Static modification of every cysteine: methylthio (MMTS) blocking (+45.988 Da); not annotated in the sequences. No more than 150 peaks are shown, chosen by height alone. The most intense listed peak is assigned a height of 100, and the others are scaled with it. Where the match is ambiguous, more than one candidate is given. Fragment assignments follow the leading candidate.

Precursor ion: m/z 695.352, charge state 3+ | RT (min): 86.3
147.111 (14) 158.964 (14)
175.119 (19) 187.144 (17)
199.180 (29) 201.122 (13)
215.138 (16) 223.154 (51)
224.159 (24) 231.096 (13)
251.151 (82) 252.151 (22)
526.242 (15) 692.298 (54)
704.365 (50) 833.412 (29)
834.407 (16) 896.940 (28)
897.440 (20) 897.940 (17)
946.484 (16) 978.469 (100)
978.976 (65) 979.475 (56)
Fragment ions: y1 (175.12), y6 (704.37), y7 (833.41), y8 (946.48), y15^2 (896.94), y16^2 (978.47), int TL-28 (187.14), int LS (201.12), int TL (215.14), y15^2 isotope (897.44), y15^2 2nd isotope (897.94), y16^2 isotope (978.98), y16^2 2nd isotope (979.48)
Interpretation: KYEEFRDVAIENNTLSR
Match probability: 90%
PTMs: none | Matched intensity: 57% | Backbone bonds with an ion: 6 of 16 | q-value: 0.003 | Protein match: Exosome complex component RRP43 (RRP43, P25359) | Neutral mass: 2083.034 Da

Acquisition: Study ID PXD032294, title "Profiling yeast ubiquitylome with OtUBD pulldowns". The sample originates from Saccharomyces cerevisiae. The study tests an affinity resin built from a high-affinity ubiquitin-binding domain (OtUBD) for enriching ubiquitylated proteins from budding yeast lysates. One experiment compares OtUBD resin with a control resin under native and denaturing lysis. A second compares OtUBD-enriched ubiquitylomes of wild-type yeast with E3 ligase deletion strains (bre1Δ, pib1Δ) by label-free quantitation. Sample details: material: whole cell lysate, affinity pulldown eluate; medium: YPD; time: mid-exponential phase. Cleaved with trypsin. Spectrometer: Q Exactive.